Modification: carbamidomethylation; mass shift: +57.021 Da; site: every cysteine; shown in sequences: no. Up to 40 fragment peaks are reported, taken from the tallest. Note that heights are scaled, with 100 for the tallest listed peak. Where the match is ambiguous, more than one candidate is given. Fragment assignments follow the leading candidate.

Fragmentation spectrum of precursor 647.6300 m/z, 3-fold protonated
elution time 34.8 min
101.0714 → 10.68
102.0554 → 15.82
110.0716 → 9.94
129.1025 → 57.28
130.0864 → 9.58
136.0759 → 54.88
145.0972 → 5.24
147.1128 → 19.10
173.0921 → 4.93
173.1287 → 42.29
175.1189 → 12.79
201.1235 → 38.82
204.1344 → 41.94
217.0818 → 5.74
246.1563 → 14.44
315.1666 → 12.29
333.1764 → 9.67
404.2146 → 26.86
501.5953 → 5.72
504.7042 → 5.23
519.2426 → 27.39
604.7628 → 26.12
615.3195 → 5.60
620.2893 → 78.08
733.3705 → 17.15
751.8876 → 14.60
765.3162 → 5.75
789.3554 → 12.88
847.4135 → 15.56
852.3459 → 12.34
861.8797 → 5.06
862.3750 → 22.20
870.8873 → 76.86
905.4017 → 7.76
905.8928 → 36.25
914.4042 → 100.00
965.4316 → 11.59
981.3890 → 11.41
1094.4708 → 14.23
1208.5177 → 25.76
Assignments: y1 +K = 147.1128, y2 +G = 204.1344, y3 +E = 333.1764, y4 +A = 404.2146, y5 +D = 519.2426, y6 +T = 620.2893, y7 +L = 733.3705, y8 +N = 847.4135, y14(2+) = 789.3554, y15(2+) +Y = 870.8873, y16(2+) +S = 914.4042, b2 +IS = 201.1235, b8 = 965.4316, b9 +E = 1094.4708, b10 +N = 1208.5177, b10(2+) = 604.7628, y1-18 = 129.1025, y1-17 = 130.0864, y3-18 = 315.1666, y15-18(2+) = 861.8797, y15-17(2+) = 862.3750, y16-18(2+) = 905.4017, y16-17(2+) = 905.8928, a2 = 173.1287, int(TD) = 217.0818, immonium Q = 101.0714, immonium E = 102.0554, immonium Y = 136.0759
Proposed peptides: {"ISYQRDSDENLTDAEGK": "99%"}
Mods: none; Calculated monoisotopic mass: 1939.8759 Da; Precursor mass error: -4.0 ppm; From protein: Cell division cycle-associated protein 2 (CDCA2, Q69YH5); Taxon: Homo sapiens

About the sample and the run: The sample material stems from Homo sapiens. Experimental condition: strain: K562; material: nuclear fraction; extract: total protein; method: nanoLC-MS/MS Q Exactive Plus, data-dependent. Digestion was done with trypsin. MS2 fragmentation method: HCD.